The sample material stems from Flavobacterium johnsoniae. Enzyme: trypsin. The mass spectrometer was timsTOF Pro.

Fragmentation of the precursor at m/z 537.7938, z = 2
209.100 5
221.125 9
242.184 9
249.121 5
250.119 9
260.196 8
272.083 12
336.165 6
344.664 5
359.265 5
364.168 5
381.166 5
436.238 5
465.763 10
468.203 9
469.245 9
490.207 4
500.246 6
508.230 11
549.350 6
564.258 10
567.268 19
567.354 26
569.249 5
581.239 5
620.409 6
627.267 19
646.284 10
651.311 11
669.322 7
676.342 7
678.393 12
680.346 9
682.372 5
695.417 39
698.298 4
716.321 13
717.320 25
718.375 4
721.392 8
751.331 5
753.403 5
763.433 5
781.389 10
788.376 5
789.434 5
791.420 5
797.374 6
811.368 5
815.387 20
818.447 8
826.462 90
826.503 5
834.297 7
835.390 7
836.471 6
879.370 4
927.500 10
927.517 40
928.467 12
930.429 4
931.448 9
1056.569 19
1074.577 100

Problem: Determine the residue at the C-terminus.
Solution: Lysine (K)

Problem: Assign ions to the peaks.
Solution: 260.196 -> y2 +IK; 359.265 -> y3 +V; 567.354 -> y5 +HA; 695.417 -> y6 +Q; 826.462 -> y7 +M; 927.500 -> y8 +T; 249.121 -> b2 +FT; 508.230 -> b4 +MQ; 716.321 -> b6 +HA; 815.387 -> b7 +V; 928.467 -> b8 +I; 242.184 -> y2-18; 678.393 -> y6-17; 490.207 -> b4-18; 627.267 -> b5-18; 698.298 -> b6-18; 797.374 -> b7-18; 221.125 -> a2; 1074.577 -> p; 468.203 -> MQHA internal

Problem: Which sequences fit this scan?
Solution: FTMQHAVIK
Confidence: confident
Other candidates: none close

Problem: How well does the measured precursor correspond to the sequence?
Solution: Theoretical m/z = 537.7919, thus error = +3.6 ppm.